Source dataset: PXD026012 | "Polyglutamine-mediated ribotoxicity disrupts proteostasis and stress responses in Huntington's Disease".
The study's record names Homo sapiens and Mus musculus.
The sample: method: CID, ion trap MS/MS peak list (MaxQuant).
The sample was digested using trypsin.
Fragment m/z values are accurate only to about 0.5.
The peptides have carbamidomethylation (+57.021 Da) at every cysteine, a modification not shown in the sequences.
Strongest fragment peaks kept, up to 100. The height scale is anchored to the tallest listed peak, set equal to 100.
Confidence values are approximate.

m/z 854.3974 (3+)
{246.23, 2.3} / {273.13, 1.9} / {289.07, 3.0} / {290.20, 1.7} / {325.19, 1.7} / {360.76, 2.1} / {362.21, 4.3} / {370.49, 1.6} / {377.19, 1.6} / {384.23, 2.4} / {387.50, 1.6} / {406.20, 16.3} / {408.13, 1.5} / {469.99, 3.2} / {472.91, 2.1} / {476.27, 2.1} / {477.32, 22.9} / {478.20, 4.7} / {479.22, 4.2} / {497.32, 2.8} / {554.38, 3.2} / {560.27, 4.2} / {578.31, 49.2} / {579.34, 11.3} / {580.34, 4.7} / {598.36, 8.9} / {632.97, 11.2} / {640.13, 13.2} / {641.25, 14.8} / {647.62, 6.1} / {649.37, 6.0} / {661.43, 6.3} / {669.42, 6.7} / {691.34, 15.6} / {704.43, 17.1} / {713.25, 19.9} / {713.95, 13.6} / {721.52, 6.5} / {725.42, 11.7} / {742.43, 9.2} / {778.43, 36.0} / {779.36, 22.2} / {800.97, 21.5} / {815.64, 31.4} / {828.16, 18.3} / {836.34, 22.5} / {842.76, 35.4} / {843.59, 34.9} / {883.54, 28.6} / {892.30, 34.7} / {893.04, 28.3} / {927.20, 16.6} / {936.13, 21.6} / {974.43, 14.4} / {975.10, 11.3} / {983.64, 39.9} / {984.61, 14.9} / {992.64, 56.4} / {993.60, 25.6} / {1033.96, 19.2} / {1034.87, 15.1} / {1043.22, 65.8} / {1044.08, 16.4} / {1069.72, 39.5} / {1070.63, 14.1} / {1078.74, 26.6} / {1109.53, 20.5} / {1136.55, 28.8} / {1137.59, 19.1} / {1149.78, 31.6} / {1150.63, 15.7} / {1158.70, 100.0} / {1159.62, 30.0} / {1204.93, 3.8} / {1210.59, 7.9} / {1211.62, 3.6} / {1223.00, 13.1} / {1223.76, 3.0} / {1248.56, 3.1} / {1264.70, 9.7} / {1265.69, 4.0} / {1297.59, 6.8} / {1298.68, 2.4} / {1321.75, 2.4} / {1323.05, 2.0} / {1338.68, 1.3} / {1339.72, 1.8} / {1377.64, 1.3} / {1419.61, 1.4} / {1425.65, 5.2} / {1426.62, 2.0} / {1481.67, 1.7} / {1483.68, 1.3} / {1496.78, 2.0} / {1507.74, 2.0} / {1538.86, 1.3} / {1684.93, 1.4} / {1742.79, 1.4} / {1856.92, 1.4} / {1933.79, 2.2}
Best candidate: QFSITCKQDSTWTSAEDKCIR
How sure: 0.90
Mods: only the fixed ones | Molecular formula: C107H169N31O38S2 | Precursor error: +0.7 ppm | Cleavages seen: 5 of 20 | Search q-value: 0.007 | Protein match: Complement component receptor 1-like protein (Cr1l, Q64735) | Protein's organism: Mus musculus
Matched peaks: 691.34 y5 | 1043.22 y17++ | 476.27 b4 | 497.32 b8++ | 598.36 b10++ | 836.34 b14++ | 936.13 b16++ | 1248.56 y10-NH3 | 560.27 b5-NH3 | 927.20 b16-H2O++